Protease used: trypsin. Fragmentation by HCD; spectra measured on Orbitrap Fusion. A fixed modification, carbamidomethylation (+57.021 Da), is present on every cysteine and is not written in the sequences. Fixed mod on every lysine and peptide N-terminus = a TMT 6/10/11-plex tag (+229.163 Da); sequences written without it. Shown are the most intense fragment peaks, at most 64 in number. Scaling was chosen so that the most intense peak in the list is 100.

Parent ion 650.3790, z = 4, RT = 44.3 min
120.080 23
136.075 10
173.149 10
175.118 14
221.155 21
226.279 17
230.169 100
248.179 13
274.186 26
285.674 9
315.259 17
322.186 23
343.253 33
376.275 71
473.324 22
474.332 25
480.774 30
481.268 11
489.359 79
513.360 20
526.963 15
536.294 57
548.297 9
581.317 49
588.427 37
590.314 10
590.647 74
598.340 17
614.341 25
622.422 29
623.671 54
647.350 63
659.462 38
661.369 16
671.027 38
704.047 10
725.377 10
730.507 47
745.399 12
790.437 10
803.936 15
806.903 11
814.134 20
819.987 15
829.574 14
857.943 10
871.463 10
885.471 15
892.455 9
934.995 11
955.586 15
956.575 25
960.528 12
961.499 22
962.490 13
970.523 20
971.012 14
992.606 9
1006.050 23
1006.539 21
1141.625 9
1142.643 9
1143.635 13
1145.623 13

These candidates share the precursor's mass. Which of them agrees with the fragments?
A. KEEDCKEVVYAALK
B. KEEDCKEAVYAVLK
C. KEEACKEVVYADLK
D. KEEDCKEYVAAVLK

KEEDCKEYVAAVLK, option D.

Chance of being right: 99%
Labelled peaks:
| m/z | ion |
|---|---|
| 376.275 | y1 |
| 489.359 | y2 |
| 588.427 | y3 |
| 659.462 | y4 |
| 730.507 | y5 |
| 829.574 | y6 |
| 819.987 | y10++ |
| 1006.539 | y13++ |
| 960.528 | b4 |
| 480.774 | b4++ |
| 803.936 | b7++ |
| 536.294 | b7+++ |
| 885.471 | b8++ |
| 590.647 | b8+++ |
| 934.995 | b9++ |
| 623.671 | b9+++ |
| 970.523 | b10++ |
| 647.350 | b10+++ |
| 1006.050 | b11++ |
| 671.027 | b11+++ |
| 704.047 | b12+++ |
| 136.075 | immonium Y |
| 230.169 | intact tag |